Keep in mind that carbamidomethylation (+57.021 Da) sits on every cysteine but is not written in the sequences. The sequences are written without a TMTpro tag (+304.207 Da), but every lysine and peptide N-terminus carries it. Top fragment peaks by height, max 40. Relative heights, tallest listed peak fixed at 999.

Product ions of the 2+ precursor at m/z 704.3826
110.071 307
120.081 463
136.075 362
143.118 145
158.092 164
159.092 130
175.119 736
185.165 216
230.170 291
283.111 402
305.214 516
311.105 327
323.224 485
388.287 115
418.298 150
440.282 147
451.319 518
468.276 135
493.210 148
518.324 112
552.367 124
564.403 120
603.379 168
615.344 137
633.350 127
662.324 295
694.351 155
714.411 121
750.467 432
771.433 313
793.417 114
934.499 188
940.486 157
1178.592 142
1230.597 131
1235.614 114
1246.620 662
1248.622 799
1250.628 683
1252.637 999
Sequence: YFVGYLGER
Probability correct: 0.99
Mods: only the fixed ones; Formula: C61[13C]7H99N13[15N]2O17; Precursor mass error: -0.9 ppm; Bonds covered: 6 of 8; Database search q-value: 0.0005; Source protein: Arachidonate 5-lipoxygenase-activating protein (ALOX5AP, P20292); Residues: 97-105; Species: Homo sapiens; Order taken from the database: L6-E8
Marked peaks: 175.119 = y(1)+, 305.214 = whole tag, 120.081 = imm F, 136.075 = imm Y, 771.433 = b(4)+, 934.499 = b(5)+, 158.092 = y(1)-NH3+, 940.486 = y(8)+, 694.351 = y(6)+, 440.282 = a(1)+, 615.344 = b(2)+, 468.276 = b(1)+, 714.411 = b(3)+, 793.417 = y(7)+

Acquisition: In terms of species, the sample is from Homo sapiens. For digestion, trypsin was used. Acquisition: HCD on Orbitrap Exploris 480.